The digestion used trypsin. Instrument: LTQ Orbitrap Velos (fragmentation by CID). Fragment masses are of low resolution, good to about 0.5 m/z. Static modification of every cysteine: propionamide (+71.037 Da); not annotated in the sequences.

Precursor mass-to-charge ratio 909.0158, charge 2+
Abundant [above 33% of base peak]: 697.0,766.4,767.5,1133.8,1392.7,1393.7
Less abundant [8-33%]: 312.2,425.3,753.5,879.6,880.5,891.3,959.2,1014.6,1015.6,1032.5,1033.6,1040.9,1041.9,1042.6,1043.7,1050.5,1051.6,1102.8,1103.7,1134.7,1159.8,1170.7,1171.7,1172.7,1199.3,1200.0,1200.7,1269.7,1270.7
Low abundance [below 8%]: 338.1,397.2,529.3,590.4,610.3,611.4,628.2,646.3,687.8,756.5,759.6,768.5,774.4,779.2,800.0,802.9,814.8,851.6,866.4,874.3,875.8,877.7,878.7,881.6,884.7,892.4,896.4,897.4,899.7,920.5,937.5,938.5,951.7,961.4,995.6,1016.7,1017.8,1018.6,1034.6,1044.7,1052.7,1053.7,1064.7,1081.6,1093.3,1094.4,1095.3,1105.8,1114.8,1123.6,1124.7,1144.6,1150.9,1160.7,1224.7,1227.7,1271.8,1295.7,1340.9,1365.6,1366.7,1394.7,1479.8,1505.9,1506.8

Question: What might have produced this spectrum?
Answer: LVVIPATQEIYLQAMK - 99%

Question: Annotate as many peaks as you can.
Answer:
b3: 312.2
a4: 397.2
b4: 425.3
y5: 590.4
y12++: 697.0
y6 or y13++: 753.5
y7: 866.4
b9: 951.7
y8: 995.6
b10: 1064.7
y9: 1123.6
y9 isotope: 1124.7
y10: 1224.7
b11: 1227.7
y11: 1295.7
b12: 1340.9
y12: 1392.7
y12 isotope: 1393.7
y13: 1505.9
y13 isotope: 1506.8

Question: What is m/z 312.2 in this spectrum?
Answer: m/z 312.2 is due to b3, that is, the first 3 residues (LVV), charge 1+.

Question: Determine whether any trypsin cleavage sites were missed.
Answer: Missed sites: 0.

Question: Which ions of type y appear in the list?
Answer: y5, y7, y8, y9, y10, y11, y12 and y13.